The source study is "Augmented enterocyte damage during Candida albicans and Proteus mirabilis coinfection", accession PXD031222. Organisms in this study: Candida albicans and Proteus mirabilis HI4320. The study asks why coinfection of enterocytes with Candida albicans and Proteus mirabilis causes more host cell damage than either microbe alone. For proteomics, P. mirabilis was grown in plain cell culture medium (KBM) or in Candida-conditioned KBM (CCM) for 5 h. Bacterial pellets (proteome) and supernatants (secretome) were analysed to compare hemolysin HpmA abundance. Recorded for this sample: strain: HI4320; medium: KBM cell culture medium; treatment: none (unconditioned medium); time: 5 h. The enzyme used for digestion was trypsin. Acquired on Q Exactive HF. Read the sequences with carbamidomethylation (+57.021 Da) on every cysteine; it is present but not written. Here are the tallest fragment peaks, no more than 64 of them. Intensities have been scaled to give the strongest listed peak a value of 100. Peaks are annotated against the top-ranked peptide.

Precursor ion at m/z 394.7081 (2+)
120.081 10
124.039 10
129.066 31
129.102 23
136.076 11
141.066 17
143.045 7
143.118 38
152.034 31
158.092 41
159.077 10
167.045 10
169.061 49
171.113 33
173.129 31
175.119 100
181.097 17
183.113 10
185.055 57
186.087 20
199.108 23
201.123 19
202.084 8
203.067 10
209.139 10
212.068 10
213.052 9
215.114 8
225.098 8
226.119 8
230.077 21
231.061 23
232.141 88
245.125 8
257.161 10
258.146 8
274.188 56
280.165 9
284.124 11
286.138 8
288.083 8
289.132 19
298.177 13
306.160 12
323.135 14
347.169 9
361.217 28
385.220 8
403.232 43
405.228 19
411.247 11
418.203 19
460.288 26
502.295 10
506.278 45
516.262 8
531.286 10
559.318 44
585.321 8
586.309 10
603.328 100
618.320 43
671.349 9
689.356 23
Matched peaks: y1+ (175.119); y2+ (306.160); y3+ (405.228); y4+ (506.278); y5+ (603.328); b2+ (186.087); y2-NH3+ (289.132); y4-NH3++ (245.125); y5-H2O+ (585.321); b2-NH3+ (169.061); a2+ (158.092); internal PTV-H2O (280.165); internal PTV (298.177)
Leading candidate: GQPTVMR
Estimated confidence: confident
Modified residues: none | Molecular formula: C32H57N11O10S | Calculated monoisotopic mass: 787.4011 Da | Precursor mass error: +0.7 ppm | Bonds covered: 5 of 6 | From protein: Iron-sulfur cluster carrier protein (PMI0648, B4ESY7) | Position in protein: 327-333 | Species: Proteus mirabilis | Precursor neutral mass: 787.402 Da | Residues the ladder does not order: G1-Q2